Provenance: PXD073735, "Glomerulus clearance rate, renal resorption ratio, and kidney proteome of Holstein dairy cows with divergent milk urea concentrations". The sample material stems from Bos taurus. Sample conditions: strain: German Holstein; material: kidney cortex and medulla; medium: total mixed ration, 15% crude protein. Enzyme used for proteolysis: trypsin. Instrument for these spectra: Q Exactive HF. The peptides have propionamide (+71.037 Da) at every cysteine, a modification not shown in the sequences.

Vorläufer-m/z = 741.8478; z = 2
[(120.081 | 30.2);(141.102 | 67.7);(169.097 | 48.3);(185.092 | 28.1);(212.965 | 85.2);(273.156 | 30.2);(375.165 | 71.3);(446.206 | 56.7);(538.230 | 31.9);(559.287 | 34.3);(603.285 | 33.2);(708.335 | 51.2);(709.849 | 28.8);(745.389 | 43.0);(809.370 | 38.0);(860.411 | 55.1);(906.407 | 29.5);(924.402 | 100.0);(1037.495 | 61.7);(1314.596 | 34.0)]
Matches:
1. APSW[+3.9949]IDTGLSEM[+15.9949]R, very likely
Mods: oxidation to kynurenine on W4 and oxidation on M12
Chemical formula: C62H99N17O23S
Monoisotopic mass: 1481.6820 Da
Error: -0.7 ppm
Backbone bonds with an ion: 6 of 12
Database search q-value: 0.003
Protein's organism: Bos taurus
Neutral mass: 1481.681 Da
Matched peaks: 924.402 (y8), 375.165 (int. PSW[+3.9949]), 141.102 (a2), 1037.495 (y9), 446.206 (b4), 860.411 (y8-CH4SO), 708.335 (y6), 169.097 (b2), 745.389 (y7-CH4SO), 809.370 (y7), 559.287 (b5), 1314.596 (y11), 538.230 (y4), 906.407 (y8-H2O), 709.849 (parent-CH4SO++), 185.092 (int. PS)